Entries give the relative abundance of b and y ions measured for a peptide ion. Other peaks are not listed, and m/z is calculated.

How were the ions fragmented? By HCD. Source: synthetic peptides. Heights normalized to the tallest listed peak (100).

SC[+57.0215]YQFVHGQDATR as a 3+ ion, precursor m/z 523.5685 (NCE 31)
175.119 : 10 <y1>
248.070 : 53 <b2>
347.204 : 22 <y3>
392.688 : 56 <y7^2>
411.133 : 2 <b3>
442.223 : 15 <y8^2>
462.231 : 6 <y4>
515.757 : 40 <y9^2>
579.786 : 25 <y10^2>
590.289 : 6 <y5>
647.311 : 71 <y6>
661.318 : 100 <y11^2>
741.333 : 10 <y12^2>
784.370 : 75 <y7>
883.438 : 25 <y8>
1030.506 : 32 <y9>
1158.565 : 3 <y10>

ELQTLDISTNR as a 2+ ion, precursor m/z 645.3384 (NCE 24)
175.119 : 3 <y1>
243.134 : 10 <b2>
289.162 : 4 <y2>
353.180 : 26 <y6^2>
371.193 : 15 <b3>
390.210 : 11 <y3>
472.240 : 9 <b4>
477.242 : 54 <y4>
524.275 : 25 <y9^2>
580.817 : 3 <y10^2>
585.324 : 6 <b5>
590.326 : 29 <y5>
700.351 : 4 <b6>
705.353 : 100 <y6>
813.435 : 2 <b7>
818.437 : 34 <y7>
919.484 : 59 <y8>
1047.543 : 17 <y9>

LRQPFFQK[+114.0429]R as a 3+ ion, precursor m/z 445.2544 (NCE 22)
175.119 : 8 <y1>
199.629 : 3 <b3^2>
248.156 : 13 <b4^2>
270.192 : 5 <b2>
273.161 : 5 <y3^2>
321.690 : 17 <b5^2>
346.696 : 25 <y4^2>
395.224 : 17 <b6^2>
398.251 : 60 <b3>
417.257 : 34 <y2>
459.253 : 5 <b7^2>
468.756 : 8 <y6^2>
495.304 : 2 <b4>
545.315 : 83 <y3>
580.322 : 3 <b8^2>
642.372 : 56 <b5>
692.384 : 100 <y4>
789.441 : 12 <b6>
839.452 : 6 <y5>
917.499 : 2 <b7>

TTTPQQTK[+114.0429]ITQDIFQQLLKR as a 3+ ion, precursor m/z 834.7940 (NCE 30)
175.119 : 8 <y1>
203.103 : 11 <b2>
303.214 : 6 <y2>
416.298 : 7 <y3>
466.787 : 7 <y7^2>
523.329 : 7 <y8^2>
529.382 : 6 <y4>
644.872 : 3 <y10^2>
657.441 : 12 <y5>
695.396 : 12 <y11^2>
751.938 : 7 <y12^2>
785.499 : 14 <y6>
873.007 : 10 <y13^2>
923.531 : 22 <y14^2>
932.568 : 32 <y7>
987.560 : 21 <y15^2>
1045.652 : 11 <y8>
1051.589 : 10 <y16^2>
1100.116 : 100 <y17^2>
1150.640 : 21 <y18^2>
1160.679 : 14 <y9>
1288.737 : 6 <y10>
1389.785 : 14 <y11>
1502.869 : 4 <y12>

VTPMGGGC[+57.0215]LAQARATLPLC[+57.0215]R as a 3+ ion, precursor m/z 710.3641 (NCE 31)
175.119 : 6 <y1>
201.123 : 7 <b2>
529.300 : 1 <y9^2>
545.286 : 3 <y4>
593.330 : 3 <y10^2>
628.848 : 4 <y11^2>
685.390 : 3 <y12^2>
765.406 : 3 <y13^2>
793.916 : 6 <y14^2>
822.427 : 13 <y15^2>
830.455 : 2 <y7>
850.938 : 100 <y16^2>
916.458 : 41 <y17^2>
964.984 : 36 <y18^2>

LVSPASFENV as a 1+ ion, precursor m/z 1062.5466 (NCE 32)
118.086 : 1 <y1>
232.129 : 12 <y2>
300.192 : 11 <b3>
361.172 : 6 <y3>
397.245 : 4 <b4>
468.282 : 2 <b5>
508.240 : 5 <y4>
555.314 : 3 <b6>
595.272 : 5 <y5>
666.309 : 2 <y6>
702.382 : 3 <b7>
763.362 : 100 <y7>
831.425 : 3 <b8>

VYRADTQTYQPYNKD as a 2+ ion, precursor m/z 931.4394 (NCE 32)
262.140 : 21 <y2>
263.139 : 3 <b2>
376.183 : 23 <y3>
419.240 : 3 <b3>
468.233 : 4 <b8^2>
490.277 : 2 <b4>
539.246 : 3 <y4>
549.764 : 3 <b9^2>
605.304 : 23 <b5>
613.794 : 3 <b10^2>
636.299 : 60 <y5>
662.320 : 5 <b11^2>
706.352 : 4 <b6>
764.357 : 3 <y6>
834.410 : 11 <b7>
935.458 : 16 <b8>
1028.468 : 2 <y8>
1098.521 : 26 <b9>
1226.580 : 100 <b10>
1443.639 : 2 <y12>
1486.696 : 11 <b12>
1600.739 : 9 <b13>